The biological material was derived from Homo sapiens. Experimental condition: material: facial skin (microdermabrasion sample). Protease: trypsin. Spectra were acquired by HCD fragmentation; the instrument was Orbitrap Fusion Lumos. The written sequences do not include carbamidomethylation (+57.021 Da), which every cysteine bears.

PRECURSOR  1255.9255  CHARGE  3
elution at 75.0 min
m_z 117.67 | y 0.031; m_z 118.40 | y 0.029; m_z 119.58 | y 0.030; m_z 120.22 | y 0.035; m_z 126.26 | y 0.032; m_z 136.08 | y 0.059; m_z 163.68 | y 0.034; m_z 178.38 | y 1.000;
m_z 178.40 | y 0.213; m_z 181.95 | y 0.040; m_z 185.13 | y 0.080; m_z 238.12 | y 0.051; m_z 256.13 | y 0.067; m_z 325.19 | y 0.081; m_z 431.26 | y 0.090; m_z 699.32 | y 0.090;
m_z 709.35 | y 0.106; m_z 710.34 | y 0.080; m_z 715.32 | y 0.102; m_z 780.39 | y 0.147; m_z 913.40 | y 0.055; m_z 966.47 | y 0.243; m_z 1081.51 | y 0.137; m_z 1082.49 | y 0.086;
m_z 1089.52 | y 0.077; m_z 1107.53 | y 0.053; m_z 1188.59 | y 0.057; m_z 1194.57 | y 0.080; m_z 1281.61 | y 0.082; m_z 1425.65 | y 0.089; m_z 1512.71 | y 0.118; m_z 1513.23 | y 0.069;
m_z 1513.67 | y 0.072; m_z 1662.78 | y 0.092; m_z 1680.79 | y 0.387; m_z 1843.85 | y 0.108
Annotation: y(4) 431.26, y(6) +YD 709.35, y(7) +A 780.39, y(8) +W 966.47, y(9) +D 1081.51, y(10) +I 1194.57, y(11) +S 1281.61, y(13) +GS 1425.65, y(14) +S 1512.71, y(16) +PA 1680.79, y(17) +Y 1843.85, y(31)(2+) 1662.78, b(2) +AL 185.13, b(11) 1107.53, b(4)-H2O 325.19, b(11)-H2O 1089.52, b(12)-H2O 1188.59, internal GPT-H2O 238.12, internal GPT 256.13, imm(Y) 136.08
Likeliest peptide: ALASVSGTEYQVGPTCTTVYPASGSSIDWAYDNGIK 0.90
Modified residues: only the fixed ones
Molecular formula: C165H249N41O58S
Precursor mass error: +0.8 ppm
Source protein: Carboxypeptidase A4 (CPA4, Q9UI42)
Taxon: Homo sapiens
Measured neutral mass: 3764.755 Da
Order not shown by the fragments: A1-L2, A3-V5, S6-Q11, V12-V19, P21-A22, G24-S25, Y31-D32, N33-K36